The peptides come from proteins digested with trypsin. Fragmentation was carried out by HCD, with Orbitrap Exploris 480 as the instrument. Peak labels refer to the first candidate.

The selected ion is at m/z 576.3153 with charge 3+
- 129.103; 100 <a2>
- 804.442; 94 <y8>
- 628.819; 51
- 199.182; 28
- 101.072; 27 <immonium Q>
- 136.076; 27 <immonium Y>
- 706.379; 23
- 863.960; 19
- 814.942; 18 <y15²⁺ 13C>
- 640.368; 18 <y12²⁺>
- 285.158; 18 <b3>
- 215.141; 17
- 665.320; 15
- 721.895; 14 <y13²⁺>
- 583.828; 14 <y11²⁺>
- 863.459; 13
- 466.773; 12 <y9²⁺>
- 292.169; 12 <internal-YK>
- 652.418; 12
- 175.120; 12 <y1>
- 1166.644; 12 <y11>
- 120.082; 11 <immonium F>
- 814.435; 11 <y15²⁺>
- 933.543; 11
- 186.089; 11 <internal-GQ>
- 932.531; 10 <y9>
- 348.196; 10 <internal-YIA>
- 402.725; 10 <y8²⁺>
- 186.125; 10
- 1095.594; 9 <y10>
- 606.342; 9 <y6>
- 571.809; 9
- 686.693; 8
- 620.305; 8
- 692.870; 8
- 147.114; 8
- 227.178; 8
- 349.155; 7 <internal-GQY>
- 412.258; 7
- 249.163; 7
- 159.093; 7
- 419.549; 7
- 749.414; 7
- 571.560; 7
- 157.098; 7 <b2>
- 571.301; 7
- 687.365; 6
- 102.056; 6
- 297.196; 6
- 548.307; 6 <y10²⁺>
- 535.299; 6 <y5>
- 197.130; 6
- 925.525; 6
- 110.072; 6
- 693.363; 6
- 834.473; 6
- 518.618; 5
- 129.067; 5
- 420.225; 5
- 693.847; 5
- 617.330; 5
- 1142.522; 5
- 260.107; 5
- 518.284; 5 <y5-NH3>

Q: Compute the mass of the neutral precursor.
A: It is 1725.924 Da, since (m/z − 1.00728) × 3 gives that value.

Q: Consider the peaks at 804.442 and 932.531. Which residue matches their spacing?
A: Subtraction gives 128.089, which matches the residue mass of lysine (K) (128.095).

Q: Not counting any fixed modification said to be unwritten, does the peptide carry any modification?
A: None.

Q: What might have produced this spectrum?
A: VGQYIAYKPTAFAAAR
Chance of being right: 0.99

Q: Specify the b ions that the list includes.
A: b2 and b3.